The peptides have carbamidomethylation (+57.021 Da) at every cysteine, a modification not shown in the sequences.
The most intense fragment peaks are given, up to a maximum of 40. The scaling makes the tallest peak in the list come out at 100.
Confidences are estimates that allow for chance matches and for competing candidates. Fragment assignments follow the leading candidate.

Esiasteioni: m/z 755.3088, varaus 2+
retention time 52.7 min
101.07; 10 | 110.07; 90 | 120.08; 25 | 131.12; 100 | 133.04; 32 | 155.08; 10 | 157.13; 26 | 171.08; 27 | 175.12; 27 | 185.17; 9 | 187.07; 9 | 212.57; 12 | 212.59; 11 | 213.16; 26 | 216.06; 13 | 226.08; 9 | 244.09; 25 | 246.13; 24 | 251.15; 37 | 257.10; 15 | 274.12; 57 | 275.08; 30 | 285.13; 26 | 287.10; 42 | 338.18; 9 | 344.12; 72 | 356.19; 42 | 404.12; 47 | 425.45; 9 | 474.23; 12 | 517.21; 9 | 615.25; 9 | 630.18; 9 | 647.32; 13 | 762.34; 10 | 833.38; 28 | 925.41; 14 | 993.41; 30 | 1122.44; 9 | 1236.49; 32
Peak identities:
356.19 → y3 +HLS
647.32 → y6 +GSF
762.34 → y7 +D
833.38 → y8 +A
993.41 → y9 +C
1122.44 → y10 +E
1236.49 → y11 +N
274.12 → b2 +LC
517.21 → b4 +NE
338.18 → y3-H2O
246.13 → a2
244.09 → int. ADG
404.12 → int. CNE
110.07 → immonium H
120.08 → immonium F
133.04 → immonium C(cam)
Suggested sequence: LCNECADGSFHLS (confident)
Formula: C61H92N18O23S2 | Mass error: +0.4 ppm | Backbone bonds with an ion: 7 of 12 | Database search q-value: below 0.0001 | Protein's organism: Homo sapiens | Neutral mass: 1508.603 Da | Peptide ends: one end was not made by the enzyme | Residues the ladder does not order: L1-C2, G8-F10, H11-S13

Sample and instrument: Source organism: Homo sapiens. Experimental condition: material: brain microvessels; extract: tryptic peptides (FASP). Enzymatic digestion was performed using trypsin. Spectra were recorded on Q Exactive HF using HCD fragmentation.